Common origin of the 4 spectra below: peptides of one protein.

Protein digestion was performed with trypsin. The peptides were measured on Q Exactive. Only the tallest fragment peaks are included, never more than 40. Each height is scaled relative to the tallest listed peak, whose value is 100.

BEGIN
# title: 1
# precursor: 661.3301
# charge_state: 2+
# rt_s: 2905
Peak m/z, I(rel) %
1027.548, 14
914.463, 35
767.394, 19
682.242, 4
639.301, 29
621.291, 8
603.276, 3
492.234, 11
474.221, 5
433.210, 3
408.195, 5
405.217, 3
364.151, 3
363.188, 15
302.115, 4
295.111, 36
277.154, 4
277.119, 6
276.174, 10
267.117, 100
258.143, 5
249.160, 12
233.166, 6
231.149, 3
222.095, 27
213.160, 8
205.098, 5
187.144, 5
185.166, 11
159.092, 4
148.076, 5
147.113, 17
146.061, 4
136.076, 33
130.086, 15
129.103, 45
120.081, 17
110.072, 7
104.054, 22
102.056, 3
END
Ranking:
1) MYIFKFESEK	99%
Matched peaks:
ion	m/z
a2	267.117
y1-H2O	129.103
b2	295.111
y7	914.463
imm Y	136.076
y5	639.301
imm M	104.054
y6	767.394
imm F	120.081
y1	147.113
y3	363.188
y1-NH3	130.086
y8	1027.548
internal YI-CO	249.160
y4	492.234
y5-H2O	621.291
internal FE	277.119
y4-H2O	474.221
b3	408.195
y2-H2O	258.143
internal YI	277.154
imm E	102.056
internal KFE	405.217
internal FES	364.151

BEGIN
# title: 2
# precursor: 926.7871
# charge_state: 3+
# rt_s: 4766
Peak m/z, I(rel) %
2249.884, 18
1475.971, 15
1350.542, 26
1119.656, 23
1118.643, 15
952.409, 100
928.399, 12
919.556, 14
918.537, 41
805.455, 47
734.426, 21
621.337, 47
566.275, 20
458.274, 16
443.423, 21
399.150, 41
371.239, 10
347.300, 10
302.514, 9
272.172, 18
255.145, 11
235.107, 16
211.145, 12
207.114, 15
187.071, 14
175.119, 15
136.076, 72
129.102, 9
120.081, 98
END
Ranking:
1) RFFDAEGEPEGDFYTVLALYSVPR	99%
Matched peaks:
ion	m/z
b8	952.409
imm F	120.081
imm Y	136.076
y7	805.455
y5	621.337
y8	918.537
internal PEGD	399.150
b12	1350.542
y6	734.426
b4	566.275
y2	272.172
y4	458.274
y1	175.119
y10	1118.643
internal DA	187.071
y2-NH3	255.145
y3	371.239

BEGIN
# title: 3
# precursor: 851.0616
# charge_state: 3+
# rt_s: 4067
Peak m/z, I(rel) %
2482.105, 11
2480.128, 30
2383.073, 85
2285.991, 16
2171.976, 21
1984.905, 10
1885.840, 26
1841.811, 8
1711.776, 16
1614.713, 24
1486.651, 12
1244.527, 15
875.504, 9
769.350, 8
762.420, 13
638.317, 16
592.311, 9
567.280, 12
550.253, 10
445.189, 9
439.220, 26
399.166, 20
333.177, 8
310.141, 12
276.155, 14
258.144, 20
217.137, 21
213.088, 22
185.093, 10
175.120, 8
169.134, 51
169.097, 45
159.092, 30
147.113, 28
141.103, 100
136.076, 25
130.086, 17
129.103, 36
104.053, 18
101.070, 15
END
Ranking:
1) APPDWVSMERNEIEQMAQYEK	99%
Matched peaks:
ion	m/z
a2	141.103
y19	2383.073
b2	169.097
y1-H2O	129.103
imm W	159.092
y20	2480.128
y1	147.113
y3	439.220
y15	1885.840
imm Y	136.076
internal PD	213.088
y2-H2O	258.144
internal PDW	399.166
imm M	104.053
y1-NH3	130.086
y18	2285.991
y5	638.317
imm Q	101.070
y2	276.155
internal PPD	310.141
y4	567.280
y4-NH3	550.253
internal PD-CO	185.093
b17	1984.905
y6	769.350

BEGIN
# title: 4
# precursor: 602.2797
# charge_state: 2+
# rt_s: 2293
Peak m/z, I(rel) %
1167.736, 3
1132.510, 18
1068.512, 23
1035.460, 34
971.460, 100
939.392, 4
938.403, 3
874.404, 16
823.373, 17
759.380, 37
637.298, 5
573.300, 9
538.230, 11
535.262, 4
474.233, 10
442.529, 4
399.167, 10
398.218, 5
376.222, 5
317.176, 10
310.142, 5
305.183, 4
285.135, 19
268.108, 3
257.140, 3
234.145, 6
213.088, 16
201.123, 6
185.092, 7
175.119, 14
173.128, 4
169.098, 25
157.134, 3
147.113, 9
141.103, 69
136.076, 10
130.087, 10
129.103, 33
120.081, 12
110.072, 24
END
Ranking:
1) APPDWVSM[Oxidation]ER	99%
Matched peaks:
ion	m/z
y8-CH4SO	971.460
a2	141.103
y6-CH4SO	759.380
y8	1035.460
b2	169.098
y9-CH4SO	1068.512
y9	1132.510
y6	823.373
y7-CH4SO	874.404
y1	175.119
y4	538.230
internal PDW	399.167
y4-CH4SO	474.233
y5-CH4SO	573.300
y5	637.298
internal PPD	310.142
y7	938.403

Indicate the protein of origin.
Lipoprotein (FUT82_13800, A0A0B7GT51, Treponema phagedenis).

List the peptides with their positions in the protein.
APPDWVSMER (42-51), APPDWVSMERNEIEQMAQYEK (42-62), MYIFKFESEK (63-72), RFFDAEGEPEGDFYTVLALYSVPR (145-168).

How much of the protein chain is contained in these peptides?
Covered: 55 of 204 residues = 27%.